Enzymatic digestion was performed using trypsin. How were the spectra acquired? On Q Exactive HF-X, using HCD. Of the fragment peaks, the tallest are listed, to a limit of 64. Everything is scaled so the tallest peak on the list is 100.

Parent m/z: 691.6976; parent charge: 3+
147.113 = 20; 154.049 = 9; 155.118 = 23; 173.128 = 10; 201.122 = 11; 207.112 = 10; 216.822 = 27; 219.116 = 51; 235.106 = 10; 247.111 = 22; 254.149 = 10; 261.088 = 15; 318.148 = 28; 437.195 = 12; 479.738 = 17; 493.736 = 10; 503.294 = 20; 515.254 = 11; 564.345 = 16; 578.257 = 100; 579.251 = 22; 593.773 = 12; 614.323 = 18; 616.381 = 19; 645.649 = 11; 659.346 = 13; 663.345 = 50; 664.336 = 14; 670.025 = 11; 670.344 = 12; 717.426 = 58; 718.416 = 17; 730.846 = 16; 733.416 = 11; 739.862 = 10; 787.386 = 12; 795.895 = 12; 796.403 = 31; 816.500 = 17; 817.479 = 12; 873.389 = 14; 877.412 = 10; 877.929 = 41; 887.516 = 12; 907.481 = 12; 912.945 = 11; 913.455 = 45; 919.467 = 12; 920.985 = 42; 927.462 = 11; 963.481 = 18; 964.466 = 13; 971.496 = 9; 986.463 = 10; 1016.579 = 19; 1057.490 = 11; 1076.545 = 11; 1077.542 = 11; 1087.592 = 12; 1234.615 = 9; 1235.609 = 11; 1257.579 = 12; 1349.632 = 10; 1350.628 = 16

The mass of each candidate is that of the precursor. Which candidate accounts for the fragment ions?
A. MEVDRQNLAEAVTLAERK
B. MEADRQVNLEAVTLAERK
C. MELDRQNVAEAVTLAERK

Option A: MEVDRQNLAEAVTLAERK. Matches (b and y ions) = 16 for A, 11 for B and 14 for C.

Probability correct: 0.99
Fragment annotation: y1 (147.113), b2 (261.088), b7++ (437.195), b8++ (493.736), y4 (503.294), b10++ (593.773), y5 (616.381), y6 (717.426), y7 (816.500), b7 (873.389), b16-NH3++ (877.412), y8 (887.516), y17++ (971.496), b8 (986.463), y9 (1016.579), b9 (1057.490), y10 (1087.592), b11 (1257.579)
Likely interfering peptide: M(ox)VAYLQDSALDDERLTSK (3+), giving b2 (247.111), b3 (318.148), y6 (733.416), y9 (1076.545), y11 (1234.615)